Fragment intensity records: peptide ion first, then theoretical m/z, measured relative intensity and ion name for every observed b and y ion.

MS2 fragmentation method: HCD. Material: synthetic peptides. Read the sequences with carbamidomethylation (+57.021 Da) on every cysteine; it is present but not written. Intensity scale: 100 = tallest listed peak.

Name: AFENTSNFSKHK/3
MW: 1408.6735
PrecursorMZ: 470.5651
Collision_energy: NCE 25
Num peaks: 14
147.113 2 y1+
219.113 21 b2+
284.172 4 y2+
348.155 2 b3+
424.225 3 y7++
474.749 6 y8++
499.299 2 y4+
531.770 24 y9++
596.291 100 y10++
646.367 2 y5+
669.826 19 y11++
760.410 2 y6+
847.442 3 y7+
948.490 2 y8+

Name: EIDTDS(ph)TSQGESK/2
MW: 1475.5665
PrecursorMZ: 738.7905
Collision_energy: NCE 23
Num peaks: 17
147.113 8 y1+
234.145 50 y2+
243.134 37 b2+
358.161 15 b3+
363.187 8 y3+
420.209 27 y4+
459.209 16 b4+
548.267 9 y5+
560.214 19 y10++
574.235 15 b5+
617.727 29 y11++
674.269 7 y12++
903.346 73 y8+
1018.372 64 y9+
1119.420 39 y10+
1234.447 100 y11+
1243.436 18 b11+

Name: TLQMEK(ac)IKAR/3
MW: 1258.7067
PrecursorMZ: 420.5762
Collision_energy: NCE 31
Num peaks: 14
175.119 50 y1+
215.139 37 b2+
246.156 60 y2+
329.224 50 y5++
343.198 27 b3+
374.251 100 y3+
393.745 43 y6++
459.266 95 y7++
487.335 90 y4+
523.295 27 y8++
579.837 9 y9++
657.441 64 y5+
786.483 97 y6+
917.524 31 y7+